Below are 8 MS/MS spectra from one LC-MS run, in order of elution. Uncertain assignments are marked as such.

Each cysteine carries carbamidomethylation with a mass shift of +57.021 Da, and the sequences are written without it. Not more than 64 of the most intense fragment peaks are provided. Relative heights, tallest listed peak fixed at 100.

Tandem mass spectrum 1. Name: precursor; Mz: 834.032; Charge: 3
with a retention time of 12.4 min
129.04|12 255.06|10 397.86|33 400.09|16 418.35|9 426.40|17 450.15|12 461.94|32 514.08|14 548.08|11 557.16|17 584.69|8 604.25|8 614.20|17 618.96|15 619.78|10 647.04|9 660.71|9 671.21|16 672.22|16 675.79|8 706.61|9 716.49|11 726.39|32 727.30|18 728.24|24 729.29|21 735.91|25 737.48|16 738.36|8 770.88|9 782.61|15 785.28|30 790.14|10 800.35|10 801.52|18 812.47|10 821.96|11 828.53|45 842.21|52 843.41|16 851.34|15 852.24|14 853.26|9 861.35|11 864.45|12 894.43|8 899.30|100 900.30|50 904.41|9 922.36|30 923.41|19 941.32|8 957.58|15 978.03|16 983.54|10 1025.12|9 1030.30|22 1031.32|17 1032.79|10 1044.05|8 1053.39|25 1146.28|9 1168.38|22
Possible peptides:
1. SGPRPGGGAGGAMN[+0.9840]STNMGGGGGGGGGGGPR - 80%
2. SGPRPGGGAGGAMNSTN[+0.9840]MGGGGGGGGGGGPR - 5%
Explained peaks, taking the likeliest candidate:
129.04|12 [n/a] 255.06|10 [y2-NH3+] 397.86|33 [b10++] 400.09|16 [n/a] 418.35|9 [n/a] 426.40|17 [b11++] 450.15|12 [y13++] 461.94|32 [b12++] 514.08|14 [n/a] 548.08|11 [n/a] 557.16|17 [y7+] 584.69|8 [b14++] 604.25|8 [n/a] 614.20|17 [y8+] 618.96|15 [n/a] 619.78|10 [n/a] 647.04|9 [n/a] 660.71|9 [n/a] 671.21|16 [y9+] 672.22|16 [n/a] 675.79|8 [n/a] 706.61|9 [n/a] 716.49|11 [n/a] 726.39|32 [n/a] 727.30|18 [n/a] 728.24|24 [y10+] 729.29|21 [n/a] 735.91|25 [b17++] 737.48|16 [n/a] 738.36|8 [n/a] 770.88|9 [n/a] 782.61|15 [n/a] 785.28|30 [y11+] 790.14|10 [n/a] 800.35|10 [n/a] 801.52|18 [b18++] 812.47|10 [n/a] 821.96|11 [n/a] 828.53|45 [n/a] 842.21|52 [y12+] 843.41|16 [y12+ 13C] 851.34|15 [b11+] 852.24|14 [n/a] 853.26|9 [n/a] 861.35|11 [n/a] 864.45|12 [n/a] 894.43|8 [n/a] 899.30|100 [y13+] 900.30|50 [y13+ 13C] 904.41|9 [n/a] 922.36|30 [b12+] 923.41|19 [b12+ 13C] 941.32|8 [n/a] 957.58|15 [n/a] 978.03|16 [n/a] 983.54|10 [n/a] 1025.12|9 [n/a] 1030.30|22 [y14+] 1031.32|17 [y14+ 13C] 1032.79|10 [n/a] 1044.05|8 [n/a] 1053.39|25 [b13+] 1146.28|9 [n/a] 1168.38|22 [b14+]

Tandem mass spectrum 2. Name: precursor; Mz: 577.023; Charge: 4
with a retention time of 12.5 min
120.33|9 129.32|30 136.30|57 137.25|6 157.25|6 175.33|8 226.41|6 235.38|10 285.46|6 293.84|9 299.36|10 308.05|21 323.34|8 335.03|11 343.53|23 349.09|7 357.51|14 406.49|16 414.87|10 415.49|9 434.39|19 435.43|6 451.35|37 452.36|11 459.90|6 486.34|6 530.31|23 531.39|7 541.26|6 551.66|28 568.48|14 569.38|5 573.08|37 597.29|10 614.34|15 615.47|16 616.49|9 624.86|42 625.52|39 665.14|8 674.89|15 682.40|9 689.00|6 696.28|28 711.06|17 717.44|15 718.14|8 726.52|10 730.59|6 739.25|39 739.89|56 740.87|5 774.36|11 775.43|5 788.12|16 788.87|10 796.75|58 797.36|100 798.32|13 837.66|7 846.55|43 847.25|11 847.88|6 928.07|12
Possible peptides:
1. KANHYVN[+0.9840]GGDFGNREDQINR - 90%
Theoretical neutral mass: 2304.0632 Da
Protein: Large ribosomal subunit protein uL30 (RpL7, P32100)
Protein positions: 227-246
Explained peaks:
120.33|9 [immonium F] 129.32|30 [n/a] 136.30|57 [immonium Y] 137.25|6 [n/a] 157.25|6 [y1-H2O+] 175.33|8 [y1+] 226.41|6 [b4++] 235.38|10 [n/a] 285.46|6 [n/a] 293.84|9 [n/a] 299.36|10 [n/a] 308.05|21 [n/a] 323.34|8 [y5++] 335.03|11 [n/a] 343.53|23 [n/a] 349.09|7 [n/a] 357.51|14 [b6++] 406.49|16 [n/a] 414.87|10 [b7++] 415.49|9 [n/a] 434.39|19 [n/a] 435.43|6 [n/a] 451.35|37 [b4+] 452.36|11 [b4+ 13C] 459.90|6 [n/a] 486.34|6 [n/a] 530.31|23 [y4+] 531.39|7 [y4+ 13C] 541.26|6 [n/a] 551.66|28 [n/a] 568.48|14 [n/a] 569.38|5 [n/a] 573.08|37 [n/a] 597.29|10 [b5-NH3+] 614.34|15 [b5+] 615.47|16 [n/a] 616.49|9 [n/a] 624.86|42 [y10++] 625.52|39 [n/a] 665.14|8 [n/a] 674.89|15 [n/a] 682.40|9 [y11++] 689.00|6 [n/a] 696.28|28 [b6-NH3+] 711.06|17 [y12++] 717.44|15 [n/a] 718.14|8 [n/a] 726.52|10 [y19+++] 730.59|6 [y13-H2O++] 739.25|39 [y13++] 739.89|56 [n/a] 740.87|5 [n/a] 774.36|11 [y6+] 775.43|5 [y6+ 13C] 788.12|16 [n/a] 788.87|10 [n/a] 796.75|58 [y14++] 797.36|100 [n/a] 798.32|13 [n/a] 837.66|7 [n/a] 846.55|43 [y15++] 847.25|11 [n/a] 847.88|6 [n/a] 928.07|12 [y16++]

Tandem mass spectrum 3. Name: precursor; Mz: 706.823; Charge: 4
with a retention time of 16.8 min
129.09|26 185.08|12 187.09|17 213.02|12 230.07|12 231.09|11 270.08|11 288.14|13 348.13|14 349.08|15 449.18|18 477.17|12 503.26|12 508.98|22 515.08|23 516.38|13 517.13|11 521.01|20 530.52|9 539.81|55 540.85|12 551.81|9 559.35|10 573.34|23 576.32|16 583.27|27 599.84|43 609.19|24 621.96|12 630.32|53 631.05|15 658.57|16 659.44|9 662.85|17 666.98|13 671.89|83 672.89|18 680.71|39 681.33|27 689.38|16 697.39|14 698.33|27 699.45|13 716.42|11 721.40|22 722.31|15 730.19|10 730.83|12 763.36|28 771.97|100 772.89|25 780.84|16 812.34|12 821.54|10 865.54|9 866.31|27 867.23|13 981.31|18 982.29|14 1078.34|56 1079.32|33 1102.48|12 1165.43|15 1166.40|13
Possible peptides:
1. NNHHGHN[+0.9840]GYLNTVTVSPDGSLCTSGGK - 45%
2. NN[+0.9840]HHGHNGYLNTVTVSPDGSLCTSGGK - 35%
3. N[+0.9840]NHHGHNGYLNTVTVSPDGSLCTSGGK - 15%
Protein: Small ribosomal subunit protein RACK1 (Rack1, O18640)
Protein positions: 187-213
Explained peaks, taking the likeliest candidate:
129.09|26 [n/a] 185.08|12 [n/a] 187.09|17 [n/a] 213.02|12 [n/a] 230.07|12 [n/a] 231.09|11 [n/a] 270.08|11 [n/a] 288.14|13 [n/a] 348.13|14 [y4+] 349.08|15 [b3-NH3+ or b6++] 449.18|18 [y5+] 477.17|12 [n/a] 503.26|12 [b4+] 508.98|22 [n/a] 515.08|23 [n/a] 516.38|13 [n/a] 517.13|11 [n/a] 521.01|20 [n/a] 530.52|9 [n/a] 539.81|55 [y11++] 540.85|12 [n/a] 551.81|9 [n/a] 559.35|10 [n/a] 573.34|23 [b10++] 576.32|16 [n/a] 583.27|27 [y12++ or b16+++] 599.84|43 [n/a] 609.19|24 [y6+] 621.96|12 [n/a] 630.32|53 [b11++] 631.05|15 [n/a] 658.57|16 [n/a] 659.44|9 [n/a] 662.85|17 [n/a] 666.98|13 [n/a] 671.89|83 [n/a] 672.89|18 [n/a] 680.71|39 [b12++] 681.33|27 [n/a] 689.38|16 [n/a] 697.39|14 [n/a] 698.33|27 [n/a] 699.45|13 [n/a] 716.42|11 [n/a] 721.40|22 [b13-H2O++] 722.31|15 [y7+] 730.19|10 [b13++] 730.83|12 [n/a] 763.36|28 [n/a] 771.97|100 [b14-H2O++] 772.89|25 [n/a] 780.84|16 [b14++] 812.34|12 [b7+] 821.54|10 [n/a] 865.54|9 [n/a] 866.31|27 [y9+] 867.23|13 [y9+ 13C] 981.31|18 [y10+] 982.29|14 [n/a] 1078.34|56 [y11+] 1079.32|33 [y11+ 13C] 1102.48|12 [n/a] 1165.43|15 [y12+] 1166.40|13 [y12+ 13C]

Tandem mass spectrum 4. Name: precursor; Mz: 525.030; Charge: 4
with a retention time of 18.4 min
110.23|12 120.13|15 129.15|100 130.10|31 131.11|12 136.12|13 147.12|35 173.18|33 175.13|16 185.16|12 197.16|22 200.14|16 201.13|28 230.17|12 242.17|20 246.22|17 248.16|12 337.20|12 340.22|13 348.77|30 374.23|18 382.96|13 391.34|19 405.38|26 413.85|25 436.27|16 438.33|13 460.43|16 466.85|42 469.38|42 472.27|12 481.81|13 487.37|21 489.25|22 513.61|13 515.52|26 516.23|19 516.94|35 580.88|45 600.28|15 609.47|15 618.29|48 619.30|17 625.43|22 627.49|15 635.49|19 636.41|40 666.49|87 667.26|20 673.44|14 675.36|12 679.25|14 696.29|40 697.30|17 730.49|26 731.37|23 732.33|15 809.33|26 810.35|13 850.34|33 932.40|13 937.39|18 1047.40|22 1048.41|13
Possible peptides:
1. KAHVMEIQLN[+0.9840]GGSIEDKVK - 90%
Theoretical neutral mass: 2096.0936 Da
Explained peaks:
110.23|12 [n/a] 120.13|15 [n/a] 129.15|100 [y1-H2O+] 130.10|31 [n/a] 131.11|12 [n/a] 136.12|13 [n/a] 147.12|35 [y1+] 173.18|33 [n/a] 175.13|16 [n/a] 185.16|12 [n/a] 197.16|22 [n/a] 200.14|16 [b2+] 201.13|28 [n/a] 230.17|12 [n/a] 242.17|20 [n/a] 246.22|17 [y2+] 248.16|12 [n/a] 337.20|12 [b3+] 340.22|13 [n/a] 348.77|30 [b6++] 374.23|18 [y3+] 382.96|13 [n/a] 391.34|19 [n/a] 405.38|26 [b7++] 413.85|25 [n/a] 436.27|16 [b4+] 438.33|13 [y8++] 460.43|16 [n/a] 466.85|42 [y9++] 469.38|42 [b8++] 472.27|12 [y4-NH3+] 481.81|13 [n/a] 487.37|21 [n/a] 489.25|22 [y4+] 513.61|13 [n/a] 515.52|26 [n/a] 516.23|19 [n/a] 516.94|35 [b9-H2O++] 580.88|45 [y11++] 600.28|15 [y5-H2O+] 609.47|15 [n/a] 618.29|48 [y5+] 619.30|17 [y5+ 13C] 625.43|22 [n/a] 627.49|15 [n/a] 635.49|19 [n/a] 636.41|40 [n/a] 666.49|87 [n/a] 667.26|20 [n/a] 673.44|14 [n/a] 675.36|12 [n/a] 679.25|14 [b6-NH3+] 696.29|40 [b6+] 697.30|17 [b6+ 13C] 730.49|26 [n/a] 731.37|23 [n/a] 732.33|15 [n/a] 809.33|26 [b7+] 810.35|13 [b7+ 13C] 850.34|33 [n/a] 932.40|13 [y9+] 937.39|18 [b8+] 1047.40|22 [y10+] 1048.41|13 [y10+ 13C]

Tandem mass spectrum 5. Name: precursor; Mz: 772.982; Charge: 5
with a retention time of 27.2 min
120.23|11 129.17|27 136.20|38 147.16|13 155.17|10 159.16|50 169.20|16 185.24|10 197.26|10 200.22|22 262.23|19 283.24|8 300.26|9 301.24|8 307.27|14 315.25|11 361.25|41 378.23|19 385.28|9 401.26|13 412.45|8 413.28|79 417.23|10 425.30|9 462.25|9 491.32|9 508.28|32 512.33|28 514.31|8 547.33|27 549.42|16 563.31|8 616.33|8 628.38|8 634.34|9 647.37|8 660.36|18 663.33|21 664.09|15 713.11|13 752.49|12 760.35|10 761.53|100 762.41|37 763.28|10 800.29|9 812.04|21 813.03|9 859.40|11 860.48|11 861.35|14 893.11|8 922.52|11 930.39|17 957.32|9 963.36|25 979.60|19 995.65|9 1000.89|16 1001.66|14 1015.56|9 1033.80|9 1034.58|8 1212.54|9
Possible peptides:
1. GAADFTAQVIVLNHPGQIAN[+0.9840]GYTPVLDCHTAHIACK - 80%
Explained peaks:
120.23|11 [immonium F] 129.17|27 [b2+] 136.20|38 [immonium Y] 147.16|13 [y1+] 155.17|10 [n/a] 159.16|50 [n/a] 169.20|16 [n/a] 185.24|10 [n/a] 197.26|10 [n/a] 200.22|22 [b3+] 262.23|19 [n/a] 283.24|8 [n/a] 300.26|9 [n/a] 301.24|8 [n/a] 307.27|14 [y2+] 315.25|11 [b4+] 361.25|41 [y3-NH3+] 378.23|19 [y3+] 385.28|9 [n/a] 401.26|13 [n/a] 412.45|8 [n/a] 413.28|79 [n/a] 417.23|10 [n/a] 425.30|9 [n/a] 462.25|9 [b5+] 491.32|9 [y4+] 508.28|32 [n/a] 512.33|28 [n/a] 514.31|8 [n/a] 547.33|27 [n/a] 549.42|16 [y9++] 563.31|8 [b6+] 616.33|8 [b7-H2O+] 628.38|8 [y5+] 634.34|9 [b7+] 647.37|8 [n/a] 660.36|18 [n/a] 663.33|21 [n/a] 664.09|15 [n/a] 713.11|13 [y12++] 752.49|12 [n/a] 760.35|10 [n/a] 761.53|100 [y13++] 762.41|37 [n/a] 763.28|10 [n/a] 800.29|9 [n/a] 812.04|21 [y14++] 813.03|9 [n/a] 859.40|11 [n/a] 860.48|11 [b17++] 861.35|14 [b9+] 893.11|8 [n/a] 922.52|11 [n/a] 930.39|17 [n/a] 957.32|9 [n/a] 963.36|25 [n/a] 979.60|19 [y17++] 995.65|9 [n/a] 1000.89|16 [n/a] 1001.66|14 [n/a] 1015.56|9 [n/a] 1033.80|9 [n/a] 1034.58|8 [n/a] 1212.54|9 [y10+]

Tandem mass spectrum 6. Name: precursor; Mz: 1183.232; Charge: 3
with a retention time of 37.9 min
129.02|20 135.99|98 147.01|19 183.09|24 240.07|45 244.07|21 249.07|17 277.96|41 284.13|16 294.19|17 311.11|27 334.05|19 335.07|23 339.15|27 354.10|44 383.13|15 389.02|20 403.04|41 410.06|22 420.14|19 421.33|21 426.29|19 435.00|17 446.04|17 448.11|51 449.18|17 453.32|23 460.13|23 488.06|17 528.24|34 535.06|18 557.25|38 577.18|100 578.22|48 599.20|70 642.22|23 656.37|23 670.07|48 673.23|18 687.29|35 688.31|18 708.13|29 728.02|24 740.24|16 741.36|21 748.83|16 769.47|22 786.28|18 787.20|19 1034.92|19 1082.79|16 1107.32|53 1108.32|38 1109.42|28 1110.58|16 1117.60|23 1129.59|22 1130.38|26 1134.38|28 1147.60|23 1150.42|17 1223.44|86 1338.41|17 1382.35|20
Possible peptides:
1. IGYNPAAVAFVPISGWHGDNMLEPSTN[+0.9840]MPWFK - 35%
2. IGYNPAAVAFVPISGWHGDN[+0.9840]MLEPSTNMPWFK - 35%
Explained peaks, taking the likeliest candidate:
129.02|20 [y1-H2O+] 135.99|98 [immonium Y] 147.01|19 [y1+] 183.09|24 [n/a] 240.07|45 [n/a] 244.07|21 [n/a] 249.07|17 [n/a] 277.96|41 [n/a] 284.13|16 [n/a] 294.19|17 [y2+] 311.11|27 [n/a] 334.05|19 [b3+] 335.07|23 [n/a] 339.15|27 [n/a] 354.10|44 [n/a] 383.13|15 [n/a] 389.02|20 [n/a] 403.04|41 [n/a] 410.06|22 [n/a] 420.14|19 [n/a] 421.33|21 [n/a] 426.29|19 [n/a] 435.00|17 [n/a] 446.04|17 [n/a] 448.11|51 [b4+] 449.18|17 [b4+ 13C] 453.32|23 [n/a] 460.13|23 [n/a] 488.06|17 [n/a] 528.24|34 [n/a] 535.06|18 [n/a] 557.25|38 [n/a] 577.18|100 [y4+] 578.22|48 [y4+ 13C] 599.20|70 [b6-NH3+] 642.22|23 [n/a] 656.37|23 [n/a] 670.07|48 [n/a] 673.23|18 [n/a] 687.29|35 [b7+] 688.31|18 [b7+ 13C] 708.13|29 [y5+] 728.02|24 [n/a] 740.24|16 [n/a] 741.36|21 [y12++] 748.83|16 [n/a] 769.47|22 [n/a] 786.28|18 [b8+] 787.20|19 [n/a] 1034.92|19 [n/a] 1082.79|16 [n/a] 1107.32|53 [n/a] 1108.32|38 [n/a] 1109.42|28 [n/a] 1110.58|16 [n/a] 1117.60|23 [n/a] 1129.59|22 [n/a] 1130.38|26 [n/a] 1134.38|28 [n/a] 1147.60|23 [n/a] 1150.42|17 [n/a] 1223.44|86 [y21++] 1338.41|17 [n/a] 1382.35|20 [n/a]

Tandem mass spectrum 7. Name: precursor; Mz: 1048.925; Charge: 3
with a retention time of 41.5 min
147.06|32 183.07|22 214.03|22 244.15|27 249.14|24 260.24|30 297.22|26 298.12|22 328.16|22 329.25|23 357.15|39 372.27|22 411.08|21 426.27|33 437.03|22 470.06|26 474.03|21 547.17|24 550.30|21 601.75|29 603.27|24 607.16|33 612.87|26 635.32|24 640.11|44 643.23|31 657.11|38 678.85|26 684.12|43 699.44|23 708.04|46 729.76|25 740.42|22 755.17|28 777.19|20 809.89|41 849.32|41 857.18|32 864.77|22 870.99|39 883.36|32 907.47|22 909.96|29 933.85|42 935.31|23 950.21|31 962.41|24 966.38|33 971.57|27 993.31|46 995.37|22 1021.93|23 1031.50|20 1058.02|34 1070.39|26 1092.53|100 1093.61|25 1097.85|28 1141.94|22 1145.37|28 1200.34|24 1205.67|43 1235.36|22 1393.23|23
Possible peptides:
1. N[+0.9840]DEELNKLLSGVTIAQGGVLPNIQAVLLPK - 80%
2. NDEELN[+0.9840]KLLSGVTIAQGGVLPNIQAVLLPK - 10%
Explained peaks, taking the likeliest candidate:
147.06|32 [y1+] 183.07|22 [n/a] 214.03|22 [n/a] 244.15|27 [y2+] 249.14|24 [n/a] 260.24|30 [n/a] 297.22|26 [n/a] 298.12|22 [n/a] 328.16|22 [n/a] 329.25|23 [n/a] 357.15|39 [y3+] 372.27|22 [n/a] 411.08|21 [n/a] 426.27|33 [n/a] 437.03|22 [n/a] 470.06|26 [n/a] 474.03|21 [n/a] 547.17|24 [n/a] 550.30|21 [n/a] 601.75|29 [n/a] 603.27|24 [y11++] 607.16|33 [n/a] 612.87|26 [n/a] 635.32|24 [n/a] 640.11|44 [n/a] 643.23|31 [n/a] 657.11|38 [b12++] 678.85|26 [n/a] 684.12|43 [n/a] 699.44|23 [n/a] 708.04|46 [b13++] 729.76|25 [n/a] 740.42|22 [n/a] 755.17|28 [n/a] 777.19|20 [n/a] 809.89|41 [y16++] 849.32|41 [n/a] 857.18|32 [n/a] 864.77|22 [n/a] 870.99|39 [n/a] 883.36|32 [b17-H2O++] 907.47|22 [y18-H2O++] 909.96|29 [n/a] 933.85|42 [n/a] 935.31|23 [n/a] 950.21|31 [n/a] 962.41|24 [n/a] 966.38|33 [y19++] 971.57|27 [n/a] 993.31|46 [n/a] 995.37|22 [y9+] 1021.93|23 [n/a] 1031.50|20 [n/a] 1058.02|34 [n/a] 1070.39|26 [b9+] 1092.53|100 [y10+] 1093.61|25 [y10+ 13C] 1097.85|28 [n/a] 1141.94|22 [n/a] 1145.37|28 [n/a] 1200.34|24 [n/a] 1205.67|43 [y11+] 1235.36|22 [n/a] 1393.23|23 [y27++]

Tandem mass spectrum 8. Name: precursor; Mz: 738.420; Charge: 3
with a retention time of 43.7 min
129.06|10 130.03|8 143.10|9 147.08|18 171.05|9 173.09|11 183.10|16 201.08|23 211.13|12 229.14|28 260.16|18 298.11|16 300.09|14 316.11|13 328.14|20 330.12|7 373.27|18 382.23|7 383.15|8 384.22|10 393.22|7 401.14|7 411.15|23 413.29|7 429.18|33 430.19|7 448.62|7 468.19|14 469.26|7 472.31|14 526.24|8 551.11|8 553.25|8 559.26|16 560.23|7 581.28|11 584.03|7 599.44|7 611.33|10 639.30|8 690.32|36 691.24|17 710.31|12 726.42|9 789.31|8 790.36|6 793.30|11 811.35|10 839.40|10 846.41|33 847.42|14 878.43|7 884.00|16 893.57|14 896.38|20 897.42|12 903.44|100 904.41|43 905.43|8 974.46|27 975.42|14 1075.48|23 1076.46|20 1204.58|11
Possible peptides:
1. LDVTPLSLGIETAGGVMSVLIK - 99%
Theoretical neutral mass: 2212.2389 Da
Protein: Heat shock 70 kDa protein cognate 4 (Hsc70-4, P11147)
Protein positions: 394-415
Explained peaks:
129.06|10 [y1-H2O+] 130.03|8 [n/a] 143.10|9 [n/a] 147.08|18 [y1+] 171.05|9 [n/a] 173.09|11 [n/a] 183.10|16 [n/a] 201.08|23 [a2+] 211.13|12 [b2-H2O+] 229.14|28 [b2+] 260.16|18 [y2+] 298.11|16 [n/a] 300.09|14 [a3+] 316.11|13 [n/a] 328.14|20 [b3+] 330.12|7 [n/a] 373.27|18 [y3+] 382.23|7 [n/a] 383.15|8 [n/a] 384.22|10 [n/a] 393.22|7 [n/a] 401.14|7 [a4+] 411.15|23 [b4-H2O+] 413.29|7 [n/a] 429.18|33 [b4+] 430.19|7 [b4+ 13C] 448.62|7 [b9++] 468.19|14 [n/a] 469.26|7 [n/a] 472.31|14 [y4+] 526.24|8 [b5+] 551.11|8 [n/a] 553.25|8 [n/a] 559.26|16 [y5+] 560.23|7 [y5+ 13C] 581.28|11 [n/a] 584.03|7 [n/a] 599.44|7 [n/a] 611.33|10 [a6+ or b12-H2O++] 639.30|8 [b6+] 690.32|36 [y6+] 691.24|17 [y6+ 13C] 710.31|12 [n/a] 726.42|9 [b7+] 789.31|8 [y7+] 790.36|6 [n/a] 793.30|11 [n/a] 811.35|10 [n/a] 839.40|10 [b8+] 846.41|33 [y8+] 847.42|14 [y8+ 13C] 878.43|7 [b9-H2O+] 884.00|16 [y18-H2O++] 893.57|14 [n/a] 896.38|20 [b9+] 897.42|12 [b9+ 13C] 903.44|100 [y9+] 904.41|43 [y9+ 13C] 905.43|8 [n/a] 974.46|27 [y10+] 975.42|14 [y10+ 13C] 1075.48|23 [y11+] 1076.46|20 [n/a] 1204.58|11 [y12+]

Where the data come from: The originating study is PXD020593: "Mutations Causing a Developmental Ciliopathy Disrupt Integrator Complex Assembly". The study covers Drosophila melanogaster and Homo sapiens. Digestion was done with trypsin. These spectra were measured on Orbitrap Fusion. MS2 resolution: low (0.5 m/z tolerance).